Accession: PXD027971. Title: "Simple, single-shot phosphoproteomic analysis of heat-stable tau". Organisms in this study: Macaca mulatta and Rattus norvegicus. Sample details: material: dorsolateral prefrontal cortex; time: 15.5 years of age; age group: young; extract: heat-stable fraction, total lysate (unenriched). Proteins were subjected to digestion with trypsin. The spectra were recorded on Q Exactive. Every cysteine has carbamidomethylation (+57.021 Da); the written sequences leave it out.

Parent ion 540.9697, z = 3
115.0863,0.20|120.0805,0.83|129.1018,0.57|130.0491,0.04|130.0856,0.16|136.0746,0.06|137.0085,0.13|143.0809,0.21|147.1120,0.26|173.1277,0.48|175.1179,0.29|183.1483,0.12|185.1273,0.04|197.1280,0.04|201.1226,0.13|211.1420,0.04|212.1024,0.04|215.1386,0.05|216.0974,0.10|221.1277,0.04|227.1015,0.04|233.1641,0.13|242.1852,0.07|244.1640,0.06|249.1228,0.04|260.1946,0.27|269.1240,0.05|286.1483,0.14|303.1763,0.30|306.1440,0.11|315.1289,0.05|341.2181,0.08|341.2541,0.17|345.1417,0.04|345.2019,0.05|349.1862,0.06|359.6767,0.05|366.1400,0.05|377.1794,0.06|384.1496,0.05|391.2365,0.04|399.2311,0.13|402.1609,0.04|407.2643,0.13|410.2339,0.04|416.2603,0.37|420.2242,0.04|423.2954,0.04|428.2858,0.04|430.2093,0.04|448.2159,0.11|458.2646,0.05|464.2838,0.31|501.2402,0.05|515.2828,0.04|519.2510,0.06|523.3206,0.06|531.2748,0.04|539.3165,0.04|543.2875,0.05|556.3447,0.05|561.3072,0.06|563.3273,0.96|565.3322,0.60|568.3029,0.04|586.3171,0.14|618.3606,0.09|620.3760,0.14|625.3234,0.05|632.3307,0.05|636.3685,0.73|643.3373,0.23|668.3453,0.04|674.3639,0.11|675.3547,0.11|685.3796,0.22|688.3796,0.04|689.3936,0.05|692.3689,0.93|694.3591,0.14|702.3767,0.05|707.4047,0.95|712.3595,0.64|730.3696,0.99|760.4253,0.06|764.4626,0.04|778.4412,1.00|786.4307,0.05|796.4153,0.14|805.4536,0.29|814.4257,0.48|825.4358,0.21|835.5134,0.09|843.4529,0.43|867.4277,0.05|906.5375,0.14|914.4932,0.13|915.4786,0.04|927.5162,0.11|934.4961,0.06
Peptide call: KTVEGAGSIAAATGFIK (confidence 99%)
Modifications: none
Calculated mass: 1619.8883 Da
Precursor mass error: -0.6 ppm
Matched intensity: 58%
Cleavages seen: 12 of 16
Species: Macaca mulatta
Neutral mass: 1619.887 Da
Termini: one end was not made by the enzyme
Order taken from the database: K1-G5
Ions assigned: 778.4412 is y8 | 730.3696 is b8 | 707.4047 is y7 | 120.0805 is immonium F | 636.3685 is y6 | 712.3595 is b8-H2O | 565.3322 is y5 | 129.1018 is y1-H2O | 173.1277 is int TV-CO | 843.4529 is b9 | 464.2838 is y4 | 260.1946 is y2 | 147.1120 is y1 | 643.3373 is b7 | 143.0809 is int AA | 825.4358 is b9-H2O | 115.0863 is int AA-CO | 130.0856 is y1-NH3 | 586.3171 is b6 | 914.4932 is b10 | 407.2643 is y3 | 201.1226 is int TV | 306.1440 is int TGF | 216.0974 is int AGS | 618.3606 is y6-H2O | 242.1852 is y2-H2O | 760.4253 is y8-H2O | 377.1794 is int ATGF | 702.3767 is a8 | 689.3936 is y7-H2O | 345.2019 is y7-H2O 2+ | 315.1289 is int EGAG | 625.3234 is b7-H2O | 185.1273 is int IA | 568.3029 is b6-H2O | 515.2828 is b5